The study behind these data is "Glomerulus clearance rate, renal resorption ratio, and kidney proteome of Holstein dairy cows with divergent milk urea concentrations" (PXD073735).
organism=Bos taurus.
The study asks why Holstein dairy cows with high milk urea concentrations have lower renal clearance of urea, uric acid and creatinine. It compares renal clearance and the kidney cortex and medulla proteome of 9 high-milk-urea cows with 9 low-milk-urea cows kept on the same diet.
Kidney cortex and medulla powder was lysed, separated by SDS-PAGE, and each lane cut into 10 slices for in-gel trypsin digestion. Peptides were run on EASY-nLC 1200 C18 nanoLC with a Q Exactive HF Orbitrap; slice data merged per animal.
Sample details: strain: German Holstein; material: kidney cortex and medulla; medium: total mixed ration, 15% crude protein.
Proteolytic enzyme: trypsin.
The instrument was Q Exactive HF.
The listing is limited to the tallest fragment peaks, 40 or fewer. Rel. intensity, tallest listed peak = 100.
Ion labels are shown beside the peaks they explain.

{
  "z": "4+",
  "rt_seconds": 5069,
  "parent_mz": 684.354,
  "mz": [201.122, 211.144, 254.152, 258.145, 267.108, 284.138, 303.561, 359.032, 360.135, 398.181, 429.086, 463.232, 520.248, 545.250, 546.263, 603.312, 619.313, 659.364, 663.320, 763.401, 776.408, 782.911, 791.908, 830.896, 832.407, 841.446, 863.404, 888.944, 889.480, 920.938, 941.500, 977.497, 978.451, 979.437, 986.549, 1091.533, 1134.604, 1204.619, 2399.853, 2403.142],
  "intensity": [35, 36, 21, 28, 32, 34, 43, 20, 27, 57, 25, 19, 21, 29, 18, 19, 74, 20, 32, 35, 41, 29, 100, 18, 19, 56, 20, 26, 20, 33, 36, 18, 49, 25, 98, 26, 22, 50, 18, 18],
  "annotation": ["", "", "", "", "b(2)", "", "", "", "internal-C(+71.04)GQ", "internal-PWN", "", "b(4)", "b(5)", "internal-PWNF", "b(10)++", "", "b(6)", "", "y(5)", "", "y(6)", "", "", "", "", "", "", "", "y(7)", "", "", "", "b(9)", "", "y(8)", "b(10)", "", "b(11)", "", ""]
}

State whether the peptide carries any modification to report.
Yes, specifically propionamide on C7.

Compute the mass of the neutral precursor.
(m/z − 1.00728) × 4 = 2733.387 Da.

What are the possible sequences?
HEPVGVC(+71.04)GQIIPWNFPLLMQAWK (confidence 99%)

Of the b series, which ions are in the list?
b2, b4, b5, b6, b9, b10 and b11.

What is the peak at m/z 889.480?
The m/z 889.480 peak is y(7), meaning the last 7 residues (LLMQAWK), charge 1+.